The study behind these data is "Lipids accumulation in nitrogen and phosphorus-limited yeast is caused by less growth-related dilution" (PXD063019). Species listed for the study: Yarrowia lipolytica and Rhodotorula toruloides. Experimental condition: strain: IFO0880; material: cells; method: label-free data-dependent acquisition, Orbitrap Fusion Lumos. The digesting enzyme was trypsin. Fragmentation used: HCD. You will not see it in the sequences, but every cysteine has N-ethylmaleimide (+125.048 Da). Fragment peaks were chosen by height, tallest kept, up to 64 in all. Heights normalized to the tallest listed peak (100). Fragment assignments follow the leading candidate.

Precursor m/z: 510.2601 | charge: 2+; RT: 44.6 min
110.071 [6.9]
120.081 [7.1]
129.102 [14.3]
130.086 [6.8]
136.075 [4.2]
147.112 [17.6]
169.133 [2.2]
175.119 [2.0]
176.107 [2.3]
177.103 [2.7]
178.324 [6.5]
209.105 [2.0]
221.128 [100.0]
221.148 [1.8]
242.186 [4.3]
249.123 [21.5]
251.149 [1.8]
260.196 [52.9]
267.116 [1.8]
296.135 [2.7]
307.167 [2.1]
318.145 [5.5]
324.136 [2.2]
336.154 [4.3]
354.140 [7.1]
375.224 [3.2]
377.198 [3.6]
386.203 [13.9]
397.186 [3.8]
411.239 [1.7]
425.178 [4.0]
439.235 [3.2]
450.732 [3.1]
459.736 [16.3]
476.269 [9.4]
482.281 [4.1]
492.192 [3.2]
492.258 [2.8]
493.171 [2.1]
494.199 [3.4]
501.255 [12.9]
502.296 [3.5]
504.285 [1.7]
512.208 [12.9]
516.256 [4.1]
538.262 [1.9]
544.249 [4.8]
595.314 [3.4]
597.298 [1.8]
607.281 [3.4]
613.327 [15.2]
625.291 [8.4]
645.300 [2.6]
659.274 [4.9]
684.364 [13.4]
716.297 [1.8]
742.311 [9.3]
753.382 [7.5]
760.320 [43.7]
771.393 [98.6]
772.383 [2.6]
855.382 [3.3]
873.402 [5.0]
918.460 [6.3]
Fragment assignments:
a2: 221.128
y7: 771.393
y2: 260.196
b7: 760.320
b2: 249.123
y1: 147.112
y8(2+): 459.736
y5: 613.327
y1-H2O: 129.102
y7(2+): 386.203
y6: 684.364
p-H2O(2+): 501.255
y4: 476.269
b7-H2O: 742.311
y7-H2O: 753.382
imm F: 120.081
internal HTD: 354.140
imm H: 110.071
y1-NH3: 130.086
y8: 918.460
b3-H2O: 318.145
b8: 873.402
b5: 544.249
b3: 336.154
y2-H2O: 242.186
a5: 516.256
internal AHTD: 425.178
y7-H2O(2+): 377.198
y5-H2O: 595.314
y3: 375.224
y8-H2O(2+): 450.732
internal SAH: 296.135
b6: 645.300
y5(2+): 307.167
internal AH: 209.105
Top candidate: TFSAHTDLK - 99%
Modified residues: none
Chemical formula: C45H70N12O15
Mass error: -2.7 ppm
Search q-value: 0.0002
Observed mass: 1018.506 Da
Specificity: one end was not made by the enzyme
Residues the ladder does not order: none